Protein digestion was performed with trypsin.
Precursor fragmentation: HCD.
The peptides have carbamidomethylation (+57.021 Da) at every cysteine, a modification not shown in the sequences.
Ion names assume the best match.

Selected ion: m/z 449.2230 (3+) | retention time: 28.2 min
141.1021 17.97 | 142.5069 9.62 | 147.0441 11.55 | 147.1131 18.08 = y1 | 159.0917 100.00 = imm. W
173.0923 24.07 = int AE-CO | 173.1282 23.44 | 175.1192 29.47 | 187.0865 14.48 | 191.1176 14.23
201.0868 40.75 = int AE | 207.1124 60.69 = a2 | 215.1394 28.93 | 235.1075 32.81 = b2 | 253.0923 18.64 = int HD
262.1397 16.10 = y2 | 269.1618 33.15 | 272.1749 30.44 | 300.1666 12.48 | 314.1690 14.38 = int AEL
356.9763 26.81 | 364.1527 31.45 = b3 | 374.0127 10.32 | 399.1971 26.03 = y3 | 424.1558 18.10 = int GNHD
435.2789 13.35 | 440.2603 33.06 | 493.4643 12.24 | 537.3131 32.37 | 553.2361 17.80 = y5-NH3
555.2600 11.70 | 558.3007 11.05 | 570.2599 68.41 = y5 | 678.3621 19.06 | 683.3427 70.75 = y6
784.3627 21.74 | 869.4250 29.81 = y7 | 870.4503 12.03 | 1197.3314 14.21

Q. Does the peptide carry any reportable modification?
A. No, nothing to report.

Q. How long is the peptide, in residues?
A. A total of 11 residues.

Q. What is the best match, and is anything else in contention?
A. YAELWIGNHDK
Probability: 0.99

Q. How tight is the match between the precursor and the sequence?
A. From the calculated m/z, 449.2227, an error of +0.7 ppm follows.

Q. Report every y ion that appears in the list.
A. y1, y2, y3, y5, y6 and y7.